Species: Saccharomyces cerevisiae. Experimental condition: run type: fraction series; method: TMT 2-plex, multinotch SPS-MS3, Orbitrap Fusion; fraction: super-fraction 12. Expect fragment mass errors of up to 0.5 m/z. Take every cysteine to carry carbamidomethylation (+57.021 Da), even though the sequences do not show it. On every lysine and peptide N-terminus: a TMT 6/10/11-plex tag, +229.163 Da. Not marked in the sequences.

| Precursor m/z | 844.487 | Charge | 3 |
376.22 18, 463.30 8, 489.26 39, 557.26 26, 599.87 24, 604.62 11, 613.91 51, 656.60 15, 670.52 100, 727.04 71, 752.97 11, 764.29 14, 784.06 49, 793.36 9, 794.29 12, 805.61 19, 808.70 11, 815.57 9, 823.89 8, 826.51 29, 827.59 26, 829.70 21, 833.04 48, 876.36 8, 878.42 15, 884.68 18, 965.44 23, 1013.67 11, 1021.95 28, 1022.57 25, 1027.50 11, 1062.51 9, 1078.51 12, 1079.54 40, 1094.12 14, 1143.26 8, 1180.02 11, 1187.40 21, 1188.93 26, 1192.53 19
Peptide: DLKPSNLLINSNCDLK - about even, 60%; alternatively DIKPSNLLLNSNCDLK - about even, 40%
These differ only by I and L, which have the same mass.
Precursor neutral mass: 2530.439 Da
Interpreted peaks (top candidate): 670.52 is b8++; 727.04 is b9++; 613.91 is b7++; 784.06 is b10++; 1079.54 is y7; 489.26 is y2; 1021.95 is b14++; 557.26 is b6++; 965.44 is y6; 1192.53 is y8; 884.68 is b12++; 376.22 is y1; 878.42 is y5; 1094.12 is y15++; 764.29 is y4; 1078.51 is b15++; 1062.51 is y7-NH3; 815.57 is b3